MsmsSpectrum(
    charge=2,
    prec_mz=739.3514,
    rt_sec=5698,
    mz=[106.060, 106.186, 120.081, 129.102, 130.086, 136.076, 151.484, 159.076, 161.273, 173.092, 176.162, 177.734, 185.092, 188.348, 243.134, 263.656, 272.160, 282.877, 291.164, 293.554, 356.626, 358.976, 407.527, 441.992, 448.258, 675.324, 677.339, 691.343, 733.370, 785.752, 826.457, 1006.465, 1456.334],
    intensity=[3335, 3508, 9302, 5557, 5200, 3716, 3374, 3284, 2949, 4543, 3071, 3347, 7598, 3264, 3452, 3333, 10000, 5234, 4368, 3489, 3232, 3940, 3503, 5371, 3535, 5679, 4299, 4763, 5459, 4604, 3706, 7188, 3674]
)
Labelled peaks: y4 at 448.258, y6 +NE at 691.343, y8 +WE at 1006.465, b2 +SA at 159.076, b3 +L at 272.160, y1-H2O at 129.102, y1-NH3 at 130.086
Proposed sequence: SALAEWENEGLMK
Est. probability: 90%
Theoretical neutral mass: 1476.6919 Da | Precursor mass error: -2.5 ppm | Share of listed intensity explained: 26% | Backbone bonds with an ion: 5 of 12 | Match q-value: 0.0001 | Source protein: UDP-N-acetylglucosamine pyrophosphorylase 1, like 1 (UAP1L1, A0A671YFM0) | Location: 85-97 | Measured neutral mass: 1476.688 Da

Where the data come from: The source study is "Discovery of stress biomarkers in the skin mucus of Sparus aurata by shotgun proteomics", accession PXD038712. Species sampled: Sparus aurata. Sample details: material: skin mucus; treatment: hypoxia. enzyme=trypsin. The instrument was Q Exactive.